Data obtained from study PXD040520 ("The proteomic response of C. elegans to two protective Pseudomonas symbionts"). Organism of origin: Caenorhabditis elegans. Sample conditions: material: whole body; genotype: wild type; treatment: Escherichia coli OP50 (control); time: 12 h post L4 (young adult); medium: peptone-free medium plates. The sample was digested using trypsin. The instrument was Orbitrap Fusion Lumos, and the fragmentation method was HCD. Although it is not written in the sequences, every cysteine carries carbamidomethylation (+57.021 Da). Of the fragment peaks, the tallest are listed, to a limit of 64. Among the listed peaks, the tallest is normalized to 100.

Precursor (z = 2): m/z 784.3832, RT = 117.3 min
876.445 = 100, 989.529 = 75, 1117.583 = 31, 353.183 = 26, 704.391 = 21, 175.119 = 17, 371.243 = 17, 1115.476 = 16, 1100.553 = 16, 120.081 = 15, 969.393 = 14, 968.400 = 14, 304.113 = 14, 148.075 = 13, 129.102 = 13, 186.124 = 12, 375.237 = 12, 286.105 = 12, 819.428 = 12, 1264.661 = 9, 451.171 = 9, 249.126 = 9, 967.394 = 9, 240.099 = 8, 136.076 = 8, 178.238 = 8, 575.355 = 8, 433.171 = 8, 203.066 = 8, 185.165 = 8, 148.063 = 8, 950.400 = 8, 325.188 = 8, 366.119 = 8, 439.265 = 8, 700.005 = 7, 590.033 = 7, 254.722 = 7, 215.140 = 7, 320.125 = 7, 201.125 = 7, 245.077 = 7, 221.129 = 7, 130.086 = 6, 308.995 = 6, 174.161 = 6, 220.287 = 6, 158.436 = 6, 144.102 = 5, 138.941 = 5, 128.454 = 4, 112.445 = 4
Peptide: SDTFQLGDESISLR [secure]
Modifications: none | Molecular formula: C66H106N18O26 | Precursor mass error: -0.5 ppm | Explained intensity: 57% | Cleavages seen: 10 of 13 | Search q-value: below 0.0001 | Protein: Probable phosphoribosylformylglycinamidine synthase (pfas-1, Q19311) | Residues the ladder does not order: S1-D2, S10-I11, S12-L13
Interpreted peaks:
  120.081 immonium F
  175.119 y1
  201.125 int(SI)
  203.066 b2
  221.129 int(TF-CO)
  245.077 int(DE)
  249.126 int(TF)
  286.105 b3-H2O
  304.113 b3
  375.237 y3
  433.171 b4-H2O
  575.355 y5
  704.391 y6
  819.428 y7
  876.445 y8
  989.529 y9
  1100.553 y10-NH3
  1117.583 y10
  1264.661 y11